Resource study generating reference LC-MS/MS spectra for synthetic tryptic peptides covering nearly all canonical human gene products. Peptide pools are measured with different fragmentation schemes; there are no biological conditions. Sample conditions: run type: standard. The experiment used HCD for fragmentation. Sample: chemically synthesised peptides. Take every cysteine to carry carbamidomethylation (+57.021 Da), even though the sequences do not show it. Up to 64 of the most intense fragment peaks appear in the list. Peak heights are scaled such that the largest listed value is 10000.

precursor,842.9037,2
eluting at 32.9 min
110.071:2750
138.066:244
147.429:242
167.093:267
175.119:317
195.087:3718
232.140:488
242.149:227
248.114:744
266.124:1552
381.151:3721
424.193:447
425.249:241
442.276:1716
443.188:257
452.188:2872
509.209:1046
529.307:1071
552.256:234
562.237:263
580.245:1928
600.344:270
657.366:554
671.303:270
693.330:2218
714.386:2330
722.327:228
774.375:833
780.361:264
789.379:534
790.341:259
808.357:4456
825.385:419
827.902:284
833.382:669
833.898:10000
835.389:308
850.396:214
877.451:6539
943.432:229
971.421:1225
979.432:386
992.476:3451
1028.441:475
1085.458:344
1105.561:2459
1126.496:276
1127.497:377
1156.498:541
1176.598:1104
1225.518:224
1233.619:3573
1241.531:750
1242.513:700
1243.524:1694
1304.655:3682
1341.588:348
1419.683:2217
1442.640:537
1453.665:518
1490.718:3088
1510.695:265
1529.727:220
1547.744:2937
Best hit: HGADAGALDYGGASPLGR (99%)
Modified residues: none
Chemical formula: C71H109N23O25
Calculated mass: 1683.7965 Da
Precursor error: -2.2 ppm
Share of listed intensity explained: 91%
Fragment annotation: {"110.071": "H immonium", "167.093": "a2", "175.119": "y1", "195.087": "b2", "232.140": "y2", "248.114": "b3-18", "266.124": "b3", "381.151": "b4", "424.193": "a5", "425.249": "y4-17", "442.276": "y4", "452.188": "b5", "509.209": "b6", "529.307": "y5", "562.237": "b7-18", "580.245": "b7", "600.344": "y6", "657.366": "y7", "693.330": "b8", "714.386": "y8", "774.375": "y17^2+", "780.361": "a9", "790.341": "b9-18", "808.357": "b9", "833.898": "precursor-18^2+", "877.451": "y9", "971.421": "b10", "992.476": "y10", "1028.441": "b11", "1085.458": "b12", "1105.561": "y11", "1156.498": "b13", "1176.598": "y12", "1225.518": "b14-18", "1233.619": "y13", "1243.524": "b14", "1304.655": "y14", "1419.683": "y15", "1453.665": "b16", "1490.718": "y16", "1510.695": "b17", "1529.727": "y17-18", "1547.744": "y17"}
Probable co-eluting peptide: LQTVDFEQSTEETR/2 at m/z 841.89, with b2 242.149, y6 722.327, y8 979.432, y9 1126.496, y10 1241.531